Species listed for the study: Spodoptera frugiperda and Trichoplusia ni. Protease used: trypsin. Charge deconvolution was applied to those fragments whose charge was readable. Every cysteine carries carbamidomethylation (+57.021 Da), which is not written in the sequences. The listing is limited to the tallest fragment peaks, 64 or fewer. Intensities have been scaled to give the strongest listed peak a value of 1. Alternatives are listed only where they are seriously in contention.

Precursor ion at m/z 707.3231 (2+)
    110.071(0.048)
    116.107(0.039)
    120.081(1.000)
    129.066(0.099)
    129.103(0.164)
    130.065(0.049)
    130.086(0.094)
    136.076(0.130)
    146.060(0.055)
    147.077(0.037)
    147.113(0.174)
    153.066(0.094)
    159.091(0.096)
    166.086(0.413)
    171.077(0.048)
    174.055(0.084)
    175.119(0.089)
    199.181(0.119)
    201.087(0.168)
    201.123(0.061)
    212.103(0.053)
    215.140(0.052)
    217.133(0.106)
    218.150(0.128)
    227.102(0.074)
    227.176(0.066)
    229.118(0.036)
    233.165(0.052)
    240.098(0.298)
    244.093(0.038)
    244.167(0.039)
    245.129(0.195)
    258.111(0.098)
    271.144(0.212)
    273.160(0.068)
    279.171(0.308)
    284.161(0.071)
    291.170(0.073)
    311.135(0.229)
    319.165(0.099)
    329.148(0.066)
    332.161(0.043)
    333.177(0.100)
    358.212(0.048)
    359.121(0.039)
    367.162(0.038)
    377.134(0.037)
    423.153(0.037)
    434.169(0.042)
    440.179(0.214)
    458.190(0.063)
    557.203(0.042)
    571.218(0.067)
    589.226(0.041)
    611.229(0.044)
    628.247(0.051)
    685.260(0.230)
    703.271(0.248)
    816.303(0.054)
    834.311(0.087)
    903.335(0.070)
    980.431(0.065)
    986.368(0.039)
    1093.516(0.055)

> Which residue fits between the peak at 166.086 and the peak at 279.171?
The residue matching the gap of 113.085 is leucine or isoleucine (L/I), residue mass 113.084.

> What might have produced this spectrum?
EQAEMGGMSTLLF
Match probability: 0.99

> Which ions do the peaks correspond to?
166.086 → y1
279.171 → y2
258.111 → b2
329.148 → b3
458.190 → b4
589.226 → b5
703.271 → b7
834.311 → b8
240.098 → b2-H2O
311.135 → b3-H2O
440.179 → b4-H2O
571.218 → b5-H2O
628.247 → b6-H2O
685.260 → b7-H2O
816.303 → b8-H2O
903.335 → b9-H2O
199.181 → internal-LL-CO
201.087 → internal-AE
215.140 → internal-TL
227.176 → internal-LL
377.134 → internal-MGGM
120.081 → imm F